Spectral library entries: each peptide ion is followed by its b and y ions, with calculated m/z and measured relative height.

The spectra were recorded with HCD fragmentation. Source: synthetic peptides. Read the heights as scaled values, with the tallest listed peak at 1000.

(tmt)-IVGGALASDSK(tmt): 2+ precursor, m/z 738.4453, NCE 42
343.254,1000 "b1+"
376.276,200 "y1+"
442.323,260 "b2+"
463.308,670 "y2+"
499.344,110 "b3+"
556.366,170 "b4+"
578.335,70 "y3+"
627.403,250 "b5+"
665.367,120 "y4+"
736.404,110 "y5+"
740.487,120 "b6+"
811.524,70 "b7+"
849.488,50 "y6+"
898.556,20 "b8+"
920.525,20 "y7+"
977.547,30 "y8+"
1013.583,70 "b9+"
1034.568,100 "y9+"
1133.636,70 "y10+"

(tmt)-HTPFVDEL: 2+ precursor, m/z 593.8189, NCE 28
132.102,30 "y1+"
356.703,410 "b4++"
367.229,70 "b1+"
376.171,90 "y3+"
406.237,220 "b5++"
463.750,1000 "b6++"
468.277,350 "b2+"
475.240,30 "y4+"
528.272,780 "b7++"
712.398,290 "b4+"
719.361,90 "y6+"
811.466,370 "b5+"
926.493,230 "b6+"
1055.536,60 "b7+"

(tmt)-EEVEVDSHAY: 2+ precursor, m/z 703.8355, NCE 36
182.081,30 "y1+"
253.118,20 "y2+"
359.213,60 "b1+"
390.177,80 "y3+"
477.209,50 "y4+"
488.255,180 "b2+"
577.780,120 "b8++"
587.324,220 "b3+"
592.236,20 "y5+"
613.299,50 "b9++"
716.366,580 "b4+"
815.435,200 "b5+"
930.462,1000 "b6+"
1017.494,840 "b7+"

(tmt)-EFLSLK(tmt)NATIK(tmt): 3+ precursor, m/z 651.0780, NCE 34
359.213,800 "b1+"
376.276,890 "y1+"
489.360,400 "y2+"
506.281,340 "b2+"
566.876,540 "y6++"
588.873,910 "b6++"
590.407,530 "y3+"
619.365,410 "b3+"
623.418,420 "y7++"
645.895,1000 "b7++"
661.445,360 "y4+"
666.934,820 "y8++"
681.413,690 "b8++"
706.397,230 "b4+"
723.476,460 "y9++"
731.937,600 "b9++"
775.488,440 "y5+"
788.479,320 "b10++"
797.011,820 "y10++"
819.481,140 "b5+"

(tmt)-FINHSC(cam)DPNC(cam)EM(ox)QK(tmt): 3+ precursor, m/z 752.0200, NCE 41
371.216,240 "b4++"
376.276,310 "y1+"
377.239,350 "b1+"
414.732,140 "b5++"
490.323,320 "b2+"
494.747,30 "b6++"
504.334,220 "y2+"
552.261,280 "b7++"
600.787,10 "b8++"
604.366,1000 "b3+"
651.370,40 "y3+"
657.809,20 "b9++"
741.424,160 "b4+"
780.412,20 "y4+"
828.457,60 "b5+"
940.443,20 "y5+"
988.487,20 "b6+"
1103.514,100 "b7+"
1151.539,20 "y7+"

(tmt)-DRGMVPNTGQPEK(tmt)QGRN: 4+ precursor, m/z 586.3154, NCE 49
133.061,217 "y1+"
251.153,652 "b2++"
279.664,565 "b3++"
289.162,72 "y2+"
345.197,971 "b1+"
346.183,232 "y3+"
394.718,1000 "b5++"
443.244,290 "b6++"
474.242,145 "y4+"
500.266,870 "b7++"
529.301,232 "y7++"
550.790,145 "b8++"
558.320,188 "b3+"
579.300,203 "b9++"
621.841,29 "y9++"
643.330,145 "b10++"
689.360,319 "b4+"
729.387,43 "y11++"
788.429,319 "b5+"
999.524,116 "b7+"
1057.595,87 "y7+"
1157.594,58 "b9+"
1285.652,58 "b10+"

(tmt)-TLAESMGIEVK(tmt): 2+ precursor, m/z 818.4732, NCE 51
331.218,1000 "b1+"
376.276,280 "y1+"
444.302,550 "b2+"
475.344,100 "y2+"
515.339,390 "b3+"
604.387,50 "y3+"
644.382,320 "b4+"
731.414,200 "b5+"
862.454,40 "b6+"
919.476,70 "b7+"

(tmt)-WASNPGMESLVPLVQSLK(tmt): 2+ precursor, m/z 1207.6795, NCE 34
376.276,270 "y1+"
416.250,220 "b1+"
487.287,210 "b2+"
489.360,90 "y2+"
574.319,200 "b3+"
576.392,200 "y3+"
688.362,640 "b4+"
704.450,250 "y4+"
785.414,20 "b5+"
803.519,100 "y5+"
842.436,80 "b6+"
916.603,20 "y6+"
973.476,60 "b7+"
1013.656,1000 "y7+"
1102.519,120 "b8+"
1112.724,140 "y8+"
1189.551,90 "b9+"
1225.808,50 "y9+"
1302.635,200 "b10+"
1312.840,100 "y10+"
1401.703,420 "b11+"
1441.883,50 "y11+"
1572.923,20 "y12+"
1611.840,20 "b13+"
1629.945,10 "y13+"
1726.997,150 "y14+"

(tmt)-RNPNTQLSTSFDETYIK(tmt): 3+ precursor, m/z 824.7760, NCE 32
376.276,909 "y1+"
470.762,455 "b6++"
489.360,636 "y2+"
527.304,273 "b7++"
570.820,364 "b8++"
621.344,273 "b9++"
652.423,545 "y3+"
664.860,364 "b10++"
738.394,182 "b11++"
753.471,455 "y4+"
795.907,1000 "b12++"
860.429,455 "b13++"
882.513,364 "y5+"
910.952,364 "b14++"
992.484,182 "b15++"
997.540,364 "y6+"
1144.609,91 "y7+"
1231.641,91 "y8+"

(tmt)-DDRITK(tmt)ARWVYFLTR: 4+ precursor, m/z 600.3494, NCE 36
175.119,860 "y1+"
276.167,30 "y2+"
308.666,190 "b3++"
345.197,850 "b1+"
389.251,30 "y3+"
460.224,280 "b2+"
472.289,140 "b8+++"
536.319,80 "y4+"
557.330,100 "y11+++"
567.338,30 "b10+++"
594.361,140 "b6++"
595.024,120 "y12+++"
606.338,50 "y9++"
621.693,90 "b11+++"
647.058,300 "y13+++"
670.716,220 "b12+++"
685.400,1000 "y14+++"
699.382,170 "y5+"
708.410,130 "b13+++"
742.093,400 "b14+++"
798.451,80 "y6+"
892.033,80 "y12++"
984.530,80 "y7+"

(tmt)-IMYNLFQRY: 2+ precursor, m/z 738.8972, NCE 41
182.081,40 "y1+"
338.182,70 "y2+"
343.254,380 "b1+"
466.241,50 "y3+"
474.295,410 "b2+"
613.309,50 "y4+"
637.358,380 "b3+"
648.360,20 "b8++"
726.393,60 "y5+"
751.401,1000 "b4+"
840.436,150 "y6+"
864.485,370 "b5+"
1003.500,110 "y7+"
1011.553,90 "b6+"
1134.540,220 "y8+"
1139.612,60 "b7+"

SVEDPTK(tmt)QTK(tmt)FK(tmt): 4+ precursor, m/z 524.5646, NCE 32
187.108,170 "b2+"
316.150,20 "b3+"
376.276,30 "y1+"
431.177,20 "b4+"
440.805,60 "y3++"
489.660,40 "y6+++"
491.328,70 "y4++"
523.344,60 "y2+"
524.971,280 "b10+++"
555.358,300 "y5++"
555.694,870 "y8+++"
594.036,300 "y9+++"
637.050,1000 "y10+++"